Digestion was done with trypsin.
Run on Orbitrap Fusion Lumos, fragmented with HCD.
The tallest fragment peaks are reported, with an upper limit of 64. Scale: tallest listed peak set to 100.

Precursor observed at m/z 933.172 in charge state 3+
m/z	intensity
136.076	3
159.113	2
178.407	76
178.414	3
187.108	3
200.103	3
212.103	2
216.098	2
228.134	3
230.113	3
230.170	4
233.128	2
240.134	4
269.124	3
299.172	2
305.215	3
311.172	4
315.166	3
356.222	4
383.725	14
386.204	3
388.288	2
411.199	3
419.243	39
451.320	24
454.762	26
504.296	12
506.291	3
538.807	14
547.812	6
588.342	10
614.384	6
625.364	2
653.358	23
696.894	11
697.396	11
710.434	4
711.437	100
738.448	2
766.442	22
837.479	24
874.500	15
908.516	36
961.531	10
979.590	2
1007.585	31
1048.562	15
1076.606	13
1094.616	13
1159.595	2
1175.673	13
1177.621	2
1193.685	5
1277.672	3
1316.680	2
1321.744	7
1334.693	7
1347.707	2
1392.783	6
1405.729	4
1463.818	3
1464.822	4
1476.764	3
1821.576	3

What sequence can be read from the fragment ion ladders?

The precursor's neutral mass is 2796.494 Da, given m/z 933.172 and charge 3+.

With water plus a proton (19.018) as the starting point, the y ladder from the C-terminus reads:
y1 451.320: +432.302 = K(+304.21)
y2 614.384: +163.064 = Y
y3 711.437: +97.053 = P
y4 874.500: +163.063 = Y
y5 961.531: +87.031 = S
y6 1048.562: +87.031 = S
y8 1277.672: +229.110 = a gap that may be Q + T (this step gives no order)
y9 1334.693: +57.021 = G
y10 1405.729: +71.036 = A
y11 1476.764: +71.035 = A
From the last y ion up to MH+: 1320.74 = a gap, not read here

b ladder (N-terminus first), start = proton (1.007):
b2 506.291: +505.284 = a gap that may be N + S, after taking off the terminal +304.21 (this step gives no order)
b3 653.358: +147.067 = F
b4 766.442: +113.084 = L/I
b5 837.479: +71.037 = A
b6 908.516: +71.037 = A
b7 1007.585: +99.069 = V
b8 1094.616: +87.031 = S
b9 1193.685: +99.069 = V
b10 1321.744: +128.059 = Q
b11 1392.783: +71.039 = A
b12 1463.818: +71.035 = A

These steps get as far as [505.284 Da]FLAAVSVQAAG[229.110 Da]SSYPYK(+304.21), leaving the gaps open. I and L are not distinguished.

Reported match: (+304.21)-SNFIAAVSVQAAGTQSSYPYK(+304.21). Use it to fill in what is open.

(+304.21)-SN accounts for the 505.284 gap (calc. 505.282).
TQ accounts for the 229.110 gap (calc. 229.106).
The whole peptide comes to 2796.494 Da, against 2796.494 measured.

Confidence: very strong
Fragment annotation:
* 451.320 = y1
* 614.384 = y2
* 711.437 = y3
* 356.222 = y3^2
* 874.500 = y4
* 961.531 = y5
* 1048.562 = y6
* 1277.672 = y8
* 1334.693 = y9
* 1405.729 = y10
* 1476.764 = y11
* 506.291 = b2
* 653.358 = b3
* 766.442 = b4
* 837.479 = b5
* 908.516 = b6
* 1007.585 = b7
* 1094.616 = b8
* 1193.685 = b9
* 1321.744 = b10
* 1392.783 = b11
* 1463.818 = b12
* 1159.595 = y7-NH3
* 1316.680 = y9-H2O
* 1076.606 = b8-H2O
* 1175.673 = b9-H2O
* 625.364 = a3
* 738.448 = a4
* 979.590 = a7
* 159.113 = internal VS-CO
* 187.108 = internal VS
* 200.103 = internal QA
* 212.103 = internal TQ-H2O
* 216.098 = internal QS
* 228.134 = internal VQ
* 230.113 = internal TQ
* 299.172 = internal VQA
* 315.166 = internal SVQ
* 386.204 = internal SVQA
* 136.076 = Imm-Y
* 305.215 = cleaved tag
* 1464.822 = b12 isotope